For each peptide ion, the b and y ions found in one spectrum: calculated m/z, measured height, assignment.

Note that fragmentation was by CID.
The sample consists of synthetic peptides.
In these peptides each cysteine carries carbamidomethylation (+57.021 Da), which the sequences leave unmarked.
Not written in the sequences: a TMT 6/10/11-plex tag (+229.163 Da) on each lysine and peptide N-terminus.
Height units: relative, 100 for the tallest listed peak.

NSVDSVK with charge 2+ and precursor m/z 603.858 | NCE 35
344.213 14 b1+
376.276 32 y1+
431.245 12 b2+
432.255 3 y6++
475.344 8 y2+
530.314 14 b3+
562.376 100 y3+
645.341 94 b4+
677.403 18 y4+
732.373 7 b5+
776.472 10 y5+
831.441 12 b6+
863.504 13 y6+

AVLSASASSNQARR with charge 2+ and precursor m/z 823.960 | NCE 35
301.207 23 b1+
400.276 40 b2+
513.360 35 b3+
530.316 5 y4+
567.784 5 y11++
600.392 23 b4+
624.326 5 y12++
644.359 9 y5+
671.429 19 b5+
673.860 7 y13++
731.391 7 y6+
736.905 100 b13++
758.461 23 b6+
818.423 7 y7+
829.498 12 b7+
889.460 5 y8+
916.530 12 b8+
976.492 9 y9+
1003.562 2 b9+
1047.529 5 y10+
1117.605 23 b10+
1134.561 9 y11+
1245.664 7 b11+
1247.645 7 y12+
1316.701 9 b12+
1346.714 2 y13+
1472.802 84 b13+

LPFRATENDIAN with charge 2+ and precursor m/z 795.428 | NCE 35
343.254 13 b1+
440.307 1 b2+
458.284 1 b6++
522.806 6 b7++
579.827 2 b8++
587.375 1 b3+
637.341 100 b9++
693.883 39 b10++
729.401 46 b11++
743.477 2 b4+
915.561 1 b6+
1044.604 3 b7+
1158.647 1 b8+
1247.601 20 y11+
1273.674 2 b9+
1386.758 3 b10+
1457.795 1 b11+

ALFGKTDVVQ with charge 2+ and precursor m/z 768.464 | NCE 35
301.207 4 b1+
414.291 5 b2+
488.323 3 b5++
538.847 3 b6++
561.288 5 y5+
561.821 1 y8++
596.361 100 b7++
618.381 1 b4+
645.895 44 b8++
695.429 57 b9++
975.567 6 y7+
1122.636 5 y8+
1235.720 3 y9+